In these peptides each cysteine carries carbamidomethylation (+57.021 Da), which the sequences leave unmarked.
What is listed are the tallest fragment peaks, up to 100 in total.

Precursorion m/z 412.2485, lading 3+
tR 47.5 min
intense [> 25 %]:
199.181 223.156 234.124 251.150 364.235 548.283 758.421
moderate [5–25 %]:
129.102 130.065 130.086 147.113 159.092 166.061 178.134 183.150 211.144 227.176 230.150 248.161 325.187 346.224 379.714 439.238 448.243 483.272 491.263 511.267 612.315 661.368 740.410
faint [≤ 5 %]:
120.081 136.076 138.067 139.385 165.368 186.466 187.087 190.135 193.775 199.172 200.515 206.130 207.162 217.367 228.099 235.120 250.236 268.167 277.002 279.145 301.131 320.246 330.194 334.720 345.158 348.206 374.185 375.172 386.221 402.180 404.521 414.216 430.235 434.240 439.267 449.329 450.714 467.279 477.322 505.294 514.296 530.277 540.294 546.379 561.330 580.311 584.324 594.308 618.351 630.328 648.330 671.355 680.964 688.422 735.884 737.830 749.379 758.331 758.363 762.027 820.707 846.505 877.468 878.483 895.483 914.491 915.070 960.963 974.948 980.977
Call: LLLHPLGGWTK
P(correct): 0.99
Alternative assignments: none
Mods: none
Chemical formula: C60H95N15O13
Mass error: +0.2 ppm
Intensity explained: 71%
Backbone bonds with an ion: 10 of 10
Residues the ladder does not order: none
Peaks accounted for:
y7 758.421
int. LH 251.150
a2 199.181
y5 548.283
int. LLH 364.235
int. LH-CO 223.156
y8++ 448.243
y6 661.368
y2 248.161
y1-H2O 129.102
y1 147.113
int. PLGGW 511.267
int. PLGG 325.187
y7++ 379.714
y8-H2O++ 439.238
int. PL-CO 183.150
b2 227.176
y1-NH3 130.086
immonium W 159.092
y7-H2O 740.410
int. PLGGWT 612.315
int. PL 211.144
y4 491.263
y2-H2O 230.150
y3 434.240
y8 895.483
y8-H2O 877.468
int. HP 235.120
int. GGW 301.131
int. PLG 268.167
int. GGWT 402.180
int. LHP 348.206
y10++ 561.330
y5-H2O 530.277
int. LGGW 414.216
int. GWT 345.158
b4 477.322

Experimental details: The sample analysed here came from Homo sapiens. Sample details: clinical group: histologically normal; time: adult; material: monocytes; extract: basic reversed-phase peptide fractionation; method: basic reversed-phase fractionation, LTQ Orbitrap Elite; fraction: 07. Fragmentation type: HCD.